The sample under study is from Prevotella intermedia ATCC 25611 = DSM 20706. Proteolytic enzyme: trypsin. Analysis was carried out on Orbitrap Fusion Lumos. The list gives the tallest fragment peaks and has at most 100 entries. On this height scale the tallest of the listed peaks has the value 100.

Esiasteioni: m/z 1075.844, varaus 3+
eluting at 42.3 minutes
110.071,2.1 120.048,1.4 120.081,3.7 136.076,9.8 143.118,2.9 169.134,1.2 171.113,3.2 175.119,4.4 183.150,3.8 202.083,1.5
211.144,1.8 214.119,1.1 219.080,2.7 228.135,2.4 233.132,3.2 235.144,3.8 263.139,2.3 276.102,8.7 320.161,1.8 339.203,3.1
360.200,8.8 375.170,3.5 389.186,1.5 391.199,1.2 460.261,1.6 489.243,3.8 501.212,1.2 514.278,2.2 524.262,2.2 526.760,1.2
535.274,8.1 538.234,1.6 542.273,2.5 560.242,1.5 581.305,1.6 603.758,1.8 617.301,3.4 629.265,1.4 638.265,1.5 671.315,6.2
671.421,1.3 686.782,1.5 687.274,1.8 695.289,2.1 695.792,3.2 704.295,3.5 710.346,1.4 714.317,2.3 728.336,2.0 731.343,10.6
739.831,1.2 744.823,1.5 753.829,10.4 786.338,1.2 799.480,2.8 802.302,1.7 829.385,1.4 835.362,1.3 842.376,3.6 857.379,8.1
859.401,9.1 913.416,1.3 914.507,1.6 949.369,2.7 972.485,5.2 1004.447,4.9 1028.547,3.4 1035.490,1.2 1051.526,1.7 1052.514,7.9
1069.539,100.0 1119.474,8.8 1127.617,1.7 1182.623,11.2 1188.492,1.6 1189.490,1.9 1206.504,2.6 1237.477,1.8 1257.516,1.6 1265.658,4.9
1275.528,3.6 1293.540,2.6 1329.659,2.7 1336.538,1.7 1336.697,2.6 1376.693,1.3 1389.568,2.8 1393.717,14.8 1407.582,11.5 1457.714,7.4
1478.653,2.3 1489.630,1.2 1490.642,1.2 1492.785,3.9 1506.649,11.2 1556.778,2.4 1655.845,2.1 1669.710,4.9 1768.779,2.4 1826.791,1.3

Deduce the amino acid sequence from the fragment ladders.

Precursor (3+) at m/z 1075.844: neutral mass 3224.510 Da.

In the y series, reading runs from the C-terminus and begins at water plus a proton (19.018):
y1 175.119: +156.101 = R
y3 360.200: +185.081 = possibly A + N, or G + Q
y4 489.243: +129.043 = E
y5 617.301: +128.058 = Q
y6 731.343: +114.042 = N
y7 859.401: +128.058 = Q
y8 972.485: +113.084 = L/I
y9 1069.539: +97.054 = P
y10 1182.623: +113.084 = L/I
y11 1329.659: +147.036 = M(+15.99)
y? 1457.714: +128.055 = possibly Q, or A + G
y? 1556.778: +99.064 = V
Final y -> MH+: 1668.74 = an unread stretch

b series, read from the N-terminus, beginning at a proton (1.007):
b2 171.113: +170.106 = possibly A + V, or G + L/I
b? 542.273: +371.160 = an unread stretch
b? 671.315: +129.042 = E
b? 728.336: +57.021 = G
b? 857.379: +129.043 = E
b? 1004.447: +147.068 = F
b? 1119.474: +115.027 = D
b? 1206.504: +87.030 = S
b? 1293.540: +87.036 = S
b? 1407.582: +114.042 = N
b? 1506.649: +99.067 = V
b? 1669.710: +163.061 = Y
b? 1768.779: +99.069 = V

Together the steps give (170.106 Da)(371.160 Da)EGEFDSSNVYV(128.055 Da)M[+15.9949]LPLQNQE(185.081 Da)R, with each open stretch written as its mass. L stands for leucine or isoleucine, which have the same mass.

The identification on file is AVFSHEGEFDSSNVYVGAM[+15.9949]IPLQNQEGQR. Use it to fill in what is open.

The gap of 170.106 is AV, calculated 170.106.
The gap of 371.160 is FSH, calculated 371.159.
The gap of 128.055 is GA, calculated 128.059.
The gap of 185.081 is GQ, calculated 185.080.
Total: 3224.483 Da calculated, 3224.510 Da from the precursor.

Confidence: 90%
Annotation: 175.119 y1, 360.200 y3, 489.243 y4, 617.301 y5, 731.343 y6, 859.401 y7, 972.485 y8, 1069.539 y9, 535.274 y9(2+), 1182.623 y10, 1329.659 y11, 1457.714 y13, 1556.778 y14, 171.113 b2, 542.273 b5, 671.315 b6, 728.336 b7, 857.379 b8, 1004.447 b9, 1119.474 b10, 560.242 b10(2+), 1206.504 b11, 603.758 b11(2+), 1293.540 b12, 1407.582 b13, 704.295 b13(2+), 1506.649 b14, 753.829 b14(2+), 1669.710 b15, 835.362 b15(2+), 1768.779 b16, 714.317 y6-17, 842.376 y7-17, 1051.526 y9-18, 1052.514 y9-17, 526.760 y9-17(2+), 1265.658 y11-64, 1336.697 y12-64, 1393.717 y13-64, 1492.785 y14-64, 1655.845 y15-64, 524.262 b5-18, 1188.492 b11-18, 1275.528 b12-18, 638.265 b12-18(2+), 1389.568 b13-18, 695.289 b13-18(2+), 1489.630 b14-17, 744.823 b14-18(2+), 143.118 a2, 514.278 a5, 829.385 a8, 1478.653 a14, 183.150 int. IP-28, 202.083 int. SN, 211.144 int. IP, 214.119 int. NV, 219.080 int. AM[+15.9949], 228.135 int. VGA, 235.144 int. VY-28, 263.139 int. VY, 276.102 int. GAM[+15.9949], 320.161 int. YVG, 339.203 int. PLQ, 375.170 int. VGAM[+15.9949], 389.186 int. GAM[+15.9949]I, 391.199 int. YVGA, 501.212 int. FSHE, 581.305 int. PLQNQ, 710.346 int. PLQNQE, 110.071 immonium H, 120.081 immonium F, 136.076 immonium Y, 695.792 b13-18(2+) iso1, 1189.490 b11-18 iso1, 1490.642 b14-17 iso1
Another precursor seems to contribute: GEHM[+15.9949]NHQFYDNEQDKIHQHFFM[+15.9949]YYVNDGAANVLVR, 4+, precursor 1075.48. Ions: 671.421 y6, 799.480 y8, 914.507 y9, 1028.547 y10, 1127.617 y11